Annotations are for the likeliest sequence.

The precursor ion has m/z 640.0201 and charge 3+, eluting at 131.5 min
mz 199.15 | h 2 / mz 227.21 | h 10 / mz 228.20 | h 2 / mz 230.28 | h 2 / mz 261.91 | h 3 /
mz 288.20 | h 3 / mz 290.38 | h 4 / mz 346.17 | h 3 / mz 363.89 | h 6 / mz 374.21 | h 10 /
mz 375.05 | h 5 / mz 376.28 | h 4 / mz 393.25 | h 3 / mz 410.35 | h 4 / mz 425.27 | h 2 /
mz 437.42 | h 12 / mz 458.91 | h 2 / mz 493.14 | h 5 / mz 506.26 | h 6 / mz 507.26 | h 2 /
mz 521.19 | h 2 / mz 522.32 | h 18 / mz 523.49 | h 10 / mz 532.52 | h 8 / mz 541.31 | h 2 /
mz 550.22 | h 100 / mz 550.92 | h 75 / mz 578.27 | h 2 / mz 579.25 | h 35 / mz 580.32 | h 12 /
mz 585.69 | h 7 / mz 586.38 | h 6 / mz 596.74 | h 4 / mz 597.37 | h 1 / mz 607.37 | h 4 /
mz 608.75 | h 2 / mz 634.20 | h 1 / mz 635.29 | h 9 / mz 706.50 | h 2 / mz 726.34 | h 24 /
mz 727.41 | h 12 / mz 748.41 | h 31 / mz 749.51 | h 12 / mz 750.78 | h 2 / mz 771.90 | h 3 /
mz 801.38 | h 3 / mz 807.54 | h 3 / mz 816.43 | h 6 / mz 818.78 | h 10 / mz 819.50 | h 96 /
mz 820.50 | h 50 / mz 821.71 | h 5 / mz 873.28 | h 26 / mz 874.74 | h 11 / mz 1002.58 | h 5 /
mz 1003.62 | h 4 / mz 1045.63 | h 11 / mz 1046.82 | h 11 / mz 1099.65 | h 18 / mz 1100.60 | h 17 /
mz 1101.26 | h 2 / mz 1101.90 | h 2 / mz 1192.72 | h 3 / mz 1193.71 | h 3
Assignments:
288.20 y2
290.38 y5++
363.89 y6++
393.25 b1
425.27 y3
437.42 y7++
506.26 b2
507.26 b2 M+1
522.32 y4
541.31 y9-H2O++
550.22 y9++
579.25 y5
580.32 y5 M+1
585.69 y10++
596.74 b8++
607.37 a3
635.29 b3
726.34 y6
727.41 y6 M+1
748.41 b4
749.51 b4 M+1
801.38 b5-H2O
819.50 b5
820.50 b5 M+1
873.28 y7
1002.58 y8
1003.62 y8 M+1
1045.63 b7
1099.65 y9
1192.72 b8
Shortlist:
1) [TMT6plex]-YLELAPEFFGPHLR (confident, 99%)
Error: +1.7 ppm
Explained intensity: 69%
Bond coverage: 12 of 13
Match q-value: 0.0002
Order taken from the database: L13-R14

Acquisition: Organism(s): Paratrimastix pyriformis. Sample details: material: cells; tmt channels: differential centrifugation subcellular fractions (LOPIT). Peptides were produced with trypsin as the protease. Run on Orbitrap Fusion, fragmented with CID. Low-resolution MS/MS; allow 0.5 m/z on fragment masses.